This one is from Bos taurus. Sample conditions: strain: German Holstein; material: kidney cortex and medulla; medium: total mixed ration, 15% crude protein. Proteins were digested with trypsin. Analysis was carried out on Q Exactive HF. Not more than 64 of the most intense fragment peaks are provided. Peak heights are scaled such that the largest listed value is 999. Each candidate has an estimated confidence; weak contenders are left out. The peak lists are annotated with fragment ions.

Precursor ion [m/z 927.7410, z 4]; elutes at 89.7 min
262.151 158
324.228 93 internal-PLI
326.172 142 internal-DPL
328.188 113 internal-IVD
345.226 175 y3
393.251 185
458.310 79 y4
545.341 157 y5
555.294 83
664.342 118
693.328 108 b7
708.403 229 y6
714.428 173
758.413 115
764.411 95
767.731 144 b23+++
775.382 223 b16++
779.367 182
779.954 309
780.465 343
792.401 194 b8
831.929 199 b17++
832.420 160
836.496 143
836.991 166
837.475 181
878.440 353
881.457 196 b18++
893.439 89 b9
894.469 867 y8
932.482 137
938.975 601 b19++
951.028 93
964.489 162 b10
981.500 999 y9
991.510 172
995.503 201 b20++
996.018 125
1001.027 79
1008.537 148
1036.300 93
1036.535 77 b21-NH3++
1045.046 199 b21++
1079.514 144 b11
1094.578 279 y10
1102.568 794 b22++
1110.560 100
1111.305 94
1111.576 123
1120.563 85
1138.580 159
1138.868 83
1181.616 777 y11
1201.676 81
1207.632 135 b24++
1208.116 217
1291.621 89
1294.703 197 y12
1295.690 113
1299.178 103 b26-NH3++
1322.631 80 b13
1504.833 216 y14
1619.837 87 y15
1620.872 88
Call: HVGDLGNVTADKN[+0.9840]GVAIVDIVDPLISLSGEYSIIGR [0.98]
Mods: deamidation on N13
Molecular formula: C163H267N43O55
Explained intensity: 62%
Cleavages seen: 23 of 35
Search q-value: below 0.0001
Precursor neutral mass: 3706.935 Da